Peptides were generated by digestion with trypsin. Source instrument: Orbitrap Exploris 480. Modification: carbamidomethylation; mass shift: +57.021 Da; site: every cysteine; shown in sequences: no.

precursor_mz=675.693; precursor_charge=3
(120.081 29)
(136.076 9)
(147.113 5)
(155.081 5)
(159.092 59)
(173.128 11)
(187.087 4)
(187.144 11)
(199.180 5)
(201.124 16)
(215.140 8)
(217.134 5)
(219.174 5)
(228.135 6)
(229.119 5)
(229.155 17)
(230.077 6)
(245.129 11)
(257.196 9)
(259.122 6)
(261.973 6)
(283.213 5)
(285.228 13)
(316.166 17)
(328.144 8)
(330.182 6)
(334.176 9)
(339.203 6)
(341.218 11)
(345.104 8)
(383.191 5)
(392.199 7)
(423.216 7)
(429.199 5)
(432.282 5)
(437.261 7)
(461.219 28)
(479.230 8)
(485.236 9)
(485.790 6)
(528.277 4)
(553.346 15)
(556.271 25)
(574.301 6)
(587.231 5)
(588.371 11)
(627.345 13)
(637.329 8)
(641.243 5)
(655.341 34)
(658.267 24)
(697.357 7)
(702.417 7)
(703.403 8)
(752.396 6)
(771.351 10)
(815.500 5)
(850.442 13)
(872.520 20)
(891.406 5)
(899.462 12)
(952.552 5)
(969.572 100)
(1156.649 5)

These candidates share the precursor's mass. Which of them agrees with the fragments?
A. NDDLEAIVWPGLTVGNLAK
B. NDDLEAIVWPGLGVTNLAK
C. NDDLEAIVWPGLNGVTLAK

The answer is C.

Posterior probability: 0.99
Annotated peaks:
m/z 147.113: y1+ +K
m/z 432.282: y4+ +TLA
m/z 588.371: y6+ +GV
m/z 702.417: y7+ +N
m/z 815.500: y8+ +L
m/z 872.520: y9+ +G
m/z 969.572: y10+ +P
m/z 230.077: b2+ +ND
m/z 345.104: b3+ +D
m/z 587.231: b5+ +LE
m/z 658.267: b6+ +A
m/z 771.351: b7+ +I
m/z 201.124: y2-NH3+
m/z 952.552: y10-NH3+
m/z 641.243: b6-NH3+
m/z 429.199: internal-DLEA
m/z 159.092: imm. W